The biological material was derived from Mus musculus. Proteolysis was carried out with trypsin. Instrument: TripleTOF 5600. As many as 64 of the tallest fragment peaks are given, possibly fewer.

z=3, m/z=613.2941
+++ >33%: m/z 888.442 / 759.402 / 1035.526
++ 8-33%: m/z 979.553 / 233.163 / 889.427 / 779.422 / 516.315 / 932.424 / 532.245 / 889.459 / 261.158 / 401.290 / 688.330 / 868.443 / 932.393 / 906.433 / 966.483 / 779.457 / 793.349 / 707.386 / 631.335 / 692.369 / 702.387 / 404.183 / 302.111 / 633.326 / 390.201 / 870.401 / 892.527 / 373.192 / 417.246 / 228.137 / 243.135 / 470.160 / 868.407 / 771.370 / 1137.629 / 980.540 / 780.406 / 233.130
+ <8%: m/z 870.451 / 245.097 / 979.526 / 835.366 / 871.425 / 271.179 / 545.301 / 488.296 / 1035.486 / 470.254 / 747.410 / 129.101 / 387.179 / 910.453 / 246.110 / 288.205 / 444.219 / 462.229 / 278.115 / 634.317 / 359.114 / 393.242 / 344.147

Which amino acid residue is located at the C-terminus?
Residue: arginine (R).

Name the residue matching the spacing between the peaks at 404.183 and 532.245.
The gap comes to 128.062. The residue that fits is glutamine (Q), residue mass 128.059.

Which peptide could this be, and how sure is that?
1. LELNYC[Carbamidomethyl]IPM[Oxidation]GVQGGDR (prob. 0.99)

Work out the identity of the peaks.
888.442 is b7-18, 889.427 is b7-17, 932.424 is y9, 532.245 is y5, 688.330 is y7, 906.433 is b7, 793.349 is b6, 404.183 is y4, 633.326 is b5, 243.135 is b2, 771.370 is y8-64, 835.366 is y8, 470.254 is b4

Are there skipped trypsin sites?
None were missed.

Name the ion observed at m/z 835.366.
The signal at m/z 835.366 is annotated y8: the last 8 residues (MGVQGGDR), charge 1+.